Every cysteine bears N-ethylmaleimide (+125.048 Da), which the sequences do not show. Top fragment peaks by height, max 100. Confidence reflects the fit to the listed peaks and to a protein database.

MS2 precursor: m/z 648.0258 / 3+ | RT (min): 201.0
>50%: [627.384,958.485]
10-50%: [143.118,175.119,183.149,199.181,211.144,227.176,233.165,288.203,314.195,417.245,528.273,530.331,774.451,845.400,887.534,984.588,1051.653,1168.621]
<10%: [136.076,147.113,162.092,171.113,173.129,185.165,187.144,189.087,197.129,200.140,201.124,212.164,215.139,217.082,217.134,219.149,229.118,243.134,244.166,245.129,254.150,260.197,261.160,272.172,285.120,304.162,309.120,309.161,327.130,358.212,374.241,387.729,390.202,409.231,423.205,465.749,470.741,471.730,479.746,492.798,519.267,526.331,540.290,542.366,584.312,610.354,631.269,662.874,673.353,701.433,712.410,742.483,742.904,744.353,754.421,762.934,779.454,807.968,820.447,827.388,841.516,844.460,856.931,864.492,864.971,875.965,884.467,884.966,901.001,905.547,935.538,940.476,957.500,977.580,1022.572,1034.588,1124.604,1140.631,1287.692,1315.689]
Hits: {"TLERTEDLPLFPILER": "almost certain"}
Mods: none
Monoisotopic mass: 1941.0571 Da
Error: -0.8 ppm
Explained intensity: 67%
Bond coverage: 10 of 15
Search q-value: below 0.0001
Protein's organism: Drosophila melanogaster
Residues the ladder does not order: T1-L2, E3-D7
Fragment ions:
y1 +R: 175.119
y2 +E: 304.162
y3 +L: 417.245
y4 +I: 530.331
y5 +P: 627.384
y5^2+: 314.195
y6 +F: 774.451
y6^2+: 387.729
y7 +L: 887.534
y8 +P: 984.588
y8^2+: 492.798
b2 +TL: 215.139
b7: 845.400
b7^2+: 423.205
b8 +L: 958.485
b8^2+: 479.746
b9^2+ +P: 528.273
b10 +L: 1168.621
b11 +F: 1315.689
y5-17: 610.354
b2-18: 197.129
b7-18: 827.388
b8-18: 940.476
b8-18^2+: 470.741
b9-18^2+: 519.267
b15-17^2+: 875.965
a2: 187.144
a10: 1140.631
a11: 1287.692
int. LP-28: 183.149
int. IL-28: 199.181
int. DL-28: 201.124
int. LP: 211.144
int. FP-28: 217.134
int. IL: 227.176
int. DL: 229.118
int. LF-28: 233.165
int. LE: 243.134
int. FP: 245.129
int. LF: 261.160
int. PLF: 358.212

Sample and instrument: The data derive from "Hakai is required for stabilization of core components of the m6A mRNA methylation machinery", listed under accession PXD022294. Sample species: Drosophila melanogaster. Conditions of this sample: strain: S2R+; material: cells; genotype: control knockdown (lacZ dsRNA). Cleaved with trypsin. MS/MS on Q Exactive Plus, fragmentation by HCD.